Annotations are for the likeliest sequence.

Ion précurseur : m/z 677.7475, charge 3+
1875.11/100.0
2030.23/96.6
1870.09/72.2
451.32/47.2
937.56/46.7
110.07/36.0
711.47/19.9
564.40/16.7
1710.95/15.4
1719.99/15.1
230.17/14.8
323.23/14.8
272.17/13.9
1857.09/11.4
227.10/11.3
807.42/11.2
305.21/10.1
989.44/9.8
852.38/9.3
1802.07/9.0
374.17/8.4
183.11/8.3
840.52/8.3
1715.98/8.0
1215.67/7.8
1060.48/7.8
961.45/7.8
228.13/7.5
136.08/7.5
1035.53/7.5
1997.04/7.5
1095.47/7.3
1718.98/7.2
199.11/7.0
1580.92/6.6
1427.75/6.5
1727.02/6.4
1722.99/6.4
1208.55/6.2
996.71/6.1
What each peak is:
ion	m/z
y1	451.32
y3	996.71
b6	807.42
b8	1035.53
b10	1580.92
cleaved tag	305.21
Peptide call: [+304.2071]-GSGTAEVELK[+304.2071]K[+304.2071]
Estimated probability: 90%
Theoretical neutral mass: 2030.2193 Da | Precursor error: +0.7 ppm | Matched intensity: 12% | Order not shown by the fragments: G1-E6, V7-E8, L9-K10

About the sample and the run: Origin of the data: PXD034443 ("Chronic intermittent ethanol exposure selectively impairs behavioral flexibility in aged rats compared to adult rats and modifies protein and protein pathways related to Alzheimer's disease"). Origin (species): Rattus norvegicus. Sample conditions: material: hippocampus; time: young adult (8 weeks old at start); tmt mix: ethanol gavage and water gavage rats; fraction: 9. Proteolysis: trypsin. Spectra from Q Exactive HF.